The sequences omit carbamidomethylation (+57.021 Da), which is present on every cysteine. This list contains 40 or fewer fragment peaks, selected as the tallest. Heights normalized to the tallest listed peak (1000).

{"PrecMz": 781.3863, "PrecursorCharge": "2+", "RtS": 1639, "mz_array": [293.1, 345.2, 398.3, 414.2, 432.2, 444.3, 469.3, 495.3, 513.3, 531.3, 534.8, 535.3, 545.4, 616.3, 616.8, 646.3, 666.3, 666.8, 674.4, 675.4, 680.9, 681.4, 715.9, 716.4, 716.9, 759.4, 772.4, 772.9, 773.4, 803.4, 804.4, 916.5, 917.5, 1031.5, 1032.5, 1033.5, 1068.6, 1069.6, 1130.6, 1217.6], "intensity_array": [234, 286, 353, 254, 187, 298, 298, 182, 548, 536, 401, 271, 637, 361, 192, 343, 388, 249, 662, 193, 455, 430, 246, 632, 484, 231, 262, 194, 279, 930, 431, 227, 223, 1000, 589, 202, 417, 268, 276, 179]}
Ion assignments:
| m/z | ion |
|---|---|
| 444.3 | y4 |
| 545.4 | y5 |
| 674.4 | y6 |
| 803.4 | y7 |
| 916.5 | y8 |
| 1031.5 | y9 |
| 1130.6 | y10 |
| 1217.6 | y11 |
| 345.2 | b4 |
| 432.2 | b5 |
| 531.3 | b6 |
| 646.3 | b7 |
| 759.4 | b8 |
| 666.3 | b13++ |
| 715.9 | b14++ |
| 414.2 | b5-H2O |
| 513.3 | b6-H2O |
| 772.4 | precursor-H2O++ |
| 675.4 | y6 13C |
| 804.4 | y7 13C |
| 1032.5 | y9 13C |
Sequence: GADTSVDLEETGRVL
How sure: 99%
Alternatives: none
Chemical formula: C64H108N18O27
Mass error: -3.3 ppm
Share of listed intensity explained: 59%
Cleavages seen: 10 of 14
From protein: ATP synthase F(1) complex subunit alpha, mitochondrial (ATP5F1A, P25705)
Protein positions: 61-75
Taxon: Homo sapiens
Neutral mass: 1560.758 Da
Order not shown by the fragments: G1-T4, G12-R13

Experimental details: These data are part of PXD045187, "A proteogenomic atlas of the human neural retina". The biological source of the sample is Homo sapiens. Sample details: material: neural retina; clinical group: healthy (no visual impairment). The digestion used chymotrypsin. For these measurements the instrument was timsTOF Pro 2. The fragment scans are low resolution (about ±0.5 m/z).